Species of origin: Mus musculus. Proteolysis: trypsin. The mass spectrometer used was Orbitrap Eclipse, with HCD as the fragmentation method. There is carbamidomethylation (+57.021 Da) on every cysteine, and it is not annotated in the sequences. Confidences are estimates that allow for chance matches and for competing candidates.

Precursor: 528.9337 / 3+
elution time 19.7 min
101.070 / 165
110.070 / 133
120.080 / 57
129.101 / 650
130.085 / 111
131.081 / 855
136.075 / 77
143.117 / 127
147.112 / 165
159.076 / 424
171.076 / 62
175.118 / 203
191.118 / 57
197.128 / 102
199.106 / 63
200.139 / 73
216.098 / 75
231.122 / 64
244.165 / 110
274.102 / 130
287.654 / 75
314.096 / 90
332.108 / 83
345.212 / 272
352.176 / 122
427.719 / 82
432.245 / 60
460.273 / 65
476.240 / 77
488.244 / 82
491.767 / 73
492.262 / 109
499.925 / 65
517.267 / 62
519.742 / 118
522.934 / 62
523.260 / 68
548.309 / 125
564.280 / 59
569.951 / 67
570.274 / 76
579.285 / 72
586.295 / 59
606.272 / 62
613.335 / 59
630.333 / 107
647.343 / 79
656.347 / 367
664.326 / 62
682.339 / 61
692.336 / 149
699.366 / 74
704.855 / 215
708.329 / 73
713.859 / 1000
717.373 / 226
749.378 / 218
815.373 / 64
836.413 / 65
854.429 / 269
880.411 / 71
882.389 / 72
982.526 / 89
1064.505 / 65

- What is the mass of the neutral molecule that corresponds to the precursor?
  By the relation M = (m/z − 1.00728) × 3, M is 1583.779 Da.

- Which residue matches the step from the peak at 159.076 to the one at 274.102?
  The residue matching the gap of 115.026 is aspartate (D), residue mass 115.027.

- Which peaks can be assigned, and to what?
  * 147.112 = y1 +K
* 345.212 = y3 +PT
* 432.245 = y4 +S
* 717.373 = y7 +STP
* 854.429 = y8 +H
* 427.719 = y8²⁺
* 982.526 = y9 +K
* 491.767 = y9²⁺
* 548.309 = y10²⁺ +L
* 656.347 = y12²⁺ +SE
* 713.859 = y13²⁺ +D
* 476.240 = y13³⁺
* 749.378 = y14²⁺ +A
* 159.076 = b2 +SA
* 274.102 = b3 +D
* 129.101 = y1-H2O
* 130.085 = y1-NH3
* 699.366 = y7-H2O
* 647.343 = y12-H2O²⁺
* 704.855 = y13-H2O²⁺
* 519.742 = b10-H2O²⁺
* 131.081 = a2
* 523.260 = parent-NH3³⁺
* 199.106 = internal-TP
* 314.096 = internal-DSE-H2O
* 332.108 = internal-DSE
* 110.070 = imm(H)

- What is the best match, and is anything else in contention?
  SADSELKHSTPSPTK, probability 0.99